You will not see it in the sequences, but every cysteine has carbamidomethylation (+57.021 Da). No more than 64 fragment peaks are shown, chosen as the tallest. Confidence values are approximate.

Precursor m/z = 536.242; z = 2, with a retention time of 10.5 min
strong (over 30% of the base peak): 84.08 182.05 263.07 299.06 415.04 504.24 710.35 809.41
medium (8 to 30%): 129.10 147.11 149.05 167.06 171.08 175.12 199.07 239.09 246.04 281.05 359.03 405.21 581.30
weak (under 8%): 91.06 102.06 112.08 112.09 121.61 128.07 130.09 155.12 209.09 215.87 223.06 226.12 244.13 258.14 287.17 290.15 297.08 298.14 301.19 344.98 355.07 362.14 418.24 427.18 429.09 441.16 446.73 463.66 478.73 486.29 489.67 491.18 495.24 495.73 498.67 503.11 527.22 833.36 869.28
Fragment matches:
mz,ion
175.12,y1 +R
290.15,y2 +D
418.24,y3 +K
581.30,y4 +Y
710.35,y5 +E
809.41,y6 +V
405.21,y6 2+
478.73,y7 2+ +M(ox)
263.07,b2 +DM(ox)
362.14,b3 +V
491.18,b4 +E
446.73,y7-CH4SO 2+
199.07,b2-CH4SO
298.14,b3-CH4SO
427.18,b4-CH4SO
833.36,b7-CH4SO
504.24,precursor-CH4SO 2+
84.08,imm(K-NH3)
102.06,imm(E)
112.09,imm(R-NH3)
Proposed peptide: DM(ox)VEYKDR
Probability: 99%
Modifications: oxidation on M2
Explained intensity: 46%
Backbone bonds with an ion: 7 of 7
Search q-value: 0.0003
Measured neutral mass: 1070.469 Da
Order taken from the database: none

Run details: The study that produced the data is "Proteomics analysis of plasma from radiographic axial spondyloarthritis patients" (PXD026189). Sample: Homo sapiens. Sample details: material: depleted plasma; treatment: adalimumab; clinical group: axial spondyloarthritis, responder. The protein sample was treated with trypsin for digestion. Instrument = Q Exactive HF.